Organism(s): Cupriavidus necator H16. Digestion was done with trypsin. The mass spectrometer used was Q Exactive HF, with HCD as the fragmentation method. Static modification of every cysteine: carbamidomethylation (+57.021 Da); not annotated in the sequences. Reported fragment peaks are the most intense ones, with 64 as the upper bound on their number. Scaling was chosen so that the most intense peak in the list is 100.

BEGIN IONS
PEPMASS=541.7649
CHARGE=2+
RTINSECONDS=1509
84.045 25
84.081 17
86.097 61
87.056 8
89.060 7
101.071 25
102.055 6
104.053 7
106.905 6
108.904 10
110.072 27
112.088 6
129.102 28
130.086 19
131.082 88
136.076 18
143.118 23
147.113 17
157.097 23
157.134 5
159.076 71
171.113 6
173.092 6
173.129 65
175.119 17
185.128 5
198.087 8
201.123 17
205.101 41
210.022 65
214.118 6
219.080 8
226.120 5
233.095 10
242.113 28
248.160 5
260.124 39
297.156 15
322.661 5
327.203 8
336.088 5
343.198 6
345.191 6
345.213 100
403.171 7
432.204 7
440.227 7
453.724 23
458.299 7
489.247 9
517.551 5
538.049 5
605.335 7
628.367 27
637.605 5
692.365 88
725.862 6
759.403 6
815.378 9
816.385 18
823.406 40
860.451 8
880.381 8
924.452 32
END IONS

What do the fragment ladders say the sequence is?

Precursor at m/z 541.7649 and 2+, hence neutral mass 1081.515 Da.

Series: y; read from: C-terminus; start: water plus a proton (19.018):
y1 147.113: +128.095 = K
y2 248.160: +101.047 = T
y3 345.213: +97.053 = P
y4 458.299: +113.086 = L/I
y5 605.335: +147.036 = M(+15.99)
y6 692.365: +87.030 = S
y7 823.406: +131.041 = M
y8 924.452: +101.046 = T
What remains between the final y ion and the whole peptide (MH+)? 158.07 = a gap that could be A + S, or G + T

b series | from N-terminus | start H+ (1.007):
b2 159.076: +158.069 = a gap that could be A + S, or G + T
b3 260.124: +101.048 = T

Together the steps give (158.069 Da)TMSM[Oxidation]LPTK, with each open stretch written as its mass. L = Leu or Ile.

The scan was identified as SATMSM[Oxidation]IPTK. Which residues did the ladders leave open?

158.069 = SA (calculated 158.069)
Calculated mass 1081.515 Da; observed 1081.515 Da.

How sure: 99%
Marked peaks: imm. K-NH3 84.081; imm. L/I 86.097; imm. M 104.053; y1-H2O 129.102; y1-NH3 130.086; a2 131.082; y1 147.113; b2 159.076; internal AT 173.092; internal TM-CO 205.101; internal MS 219.080; internal TM 233.095; b3-H2O 242.113; y2 248.160; b3 260.124; y3-H2O 327.203; y3 345.213; y8-H2O++ 453.724; y4 458.299; y9-H2O++ 489.247; y5 605.335; y6-CH4SO 628.367; y6 692.365; y7-CH4SO 759.403; y7 823.406; y8-CH4SO 860.451; y8 924.452